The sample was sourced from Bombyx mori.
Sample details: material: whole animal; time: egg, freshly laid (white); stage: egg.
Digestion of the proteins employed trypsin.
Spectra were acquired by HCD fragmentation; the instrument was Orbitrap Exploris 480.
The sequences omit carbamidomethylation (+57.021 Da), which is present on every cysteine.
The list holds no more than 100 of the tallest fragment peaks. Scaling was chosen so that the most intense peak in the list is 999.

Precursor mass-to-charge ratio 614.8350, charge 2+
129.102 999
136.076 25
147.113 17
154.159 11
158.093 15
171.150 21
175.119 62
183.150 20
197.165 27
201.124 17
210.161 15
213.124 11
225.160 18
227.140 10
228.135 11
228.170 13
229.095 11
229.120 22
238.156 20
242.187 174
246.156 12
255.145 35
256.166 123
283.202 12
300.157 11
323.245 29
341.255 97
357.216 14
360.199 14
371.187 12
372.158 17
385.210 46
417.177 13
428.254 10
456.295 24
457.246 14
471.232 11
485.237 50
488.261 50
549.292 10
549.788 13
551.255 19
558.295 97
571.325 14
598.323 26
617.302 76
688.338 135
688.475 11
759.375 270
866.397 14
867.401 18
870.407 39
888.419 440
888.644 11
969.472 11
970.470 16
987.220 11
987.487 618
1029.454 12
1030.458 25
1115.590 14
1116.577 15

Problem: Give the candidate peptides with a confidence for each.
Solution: {"IKVEAAEQNAR": "99%"}

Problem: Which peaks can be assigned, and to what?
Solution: y9 at 987.487, y8 at 888.419, y7 at 759.375, b2 at 242.187, y6 at 688.338, b3 at 341.255, y10^2 at 558.295, y5 at 617.302, y1 at 175.119, y4 at 488.261, y9-H2O^2 at 485.237, y8-H2O at 870.407, b3-H2O at 323.245, internal-VE at 229.120, b2-NH3 at 225.160, internal-VE-CO at 201.124, y1-NH3 at 158.093, internal-KVE at 357.216, y10 at 1115.590, y3 at 360.199, internal-KV at 228.170, y7-H2O^2 at 371.187, y2 at 246.156, internal-VEA at 300.157, y9-H2O at 969.472, y4-NH3 at 471.232, y10-H2O^2 at 549.292, internal-KVEA at 428.254

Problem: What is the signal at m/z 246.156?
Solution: m/z 246.156 is labelled y2, which refers to the last 2 residues (AR), charge 1+.

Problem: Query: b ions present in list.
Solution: b2 and b3.